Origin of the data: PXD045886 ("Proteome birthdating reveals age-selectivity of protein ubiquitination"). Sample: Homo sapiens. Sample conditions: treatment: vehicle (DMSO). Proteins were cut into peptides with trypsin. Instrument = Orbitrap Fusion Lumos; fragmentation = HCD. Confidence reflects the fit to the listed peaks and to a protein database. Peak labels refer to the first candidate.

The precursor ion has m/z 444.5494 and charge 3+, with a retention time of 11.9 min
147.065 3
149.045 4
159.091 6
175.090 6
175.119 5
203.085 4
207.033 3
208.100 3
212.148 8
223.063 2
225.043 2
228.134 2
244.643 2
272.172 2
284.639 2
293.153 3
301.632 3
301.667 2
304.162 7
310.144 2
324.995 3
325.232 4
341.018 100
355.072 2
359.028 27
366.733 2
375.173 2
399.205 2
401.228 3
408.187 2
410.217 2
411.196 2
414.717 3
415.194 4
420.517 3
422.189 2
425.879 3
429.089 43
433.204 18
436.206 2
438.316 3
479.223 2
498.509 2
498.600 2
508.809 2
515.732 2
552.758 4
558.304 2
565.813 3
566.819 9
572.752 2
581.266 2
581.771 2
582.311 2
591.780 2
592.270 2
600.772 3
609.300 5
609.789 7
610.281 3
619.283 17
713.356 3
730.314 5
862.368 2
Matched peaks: 175.119 = y1 | 304.162 = y2 | 433.204 = y3 | 619.283 = y4 | 310.144 = y4^2 | 862.368 = y6 | 552.758 = y7^2 | 228.134 = b2 | 293.153 = b4^2 | 713.356 = b5 | 415.194 = y3-H2O | 208.100 = y3-H2O^2 | 301.632 = y4-NH3^2 | 730.314 = y5-NH3 | 600.772 = y8-H2O^2 | 284.639 = b4-NH3^2 | 159.091 = Imm-W
Plausible peptides:
1. LNK[GG]DQWEER (99%)
Intensity explained: 23%
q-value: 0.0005
Measured neutral mass: 1330.626 Da
Residues the ladder does not order: L1-N2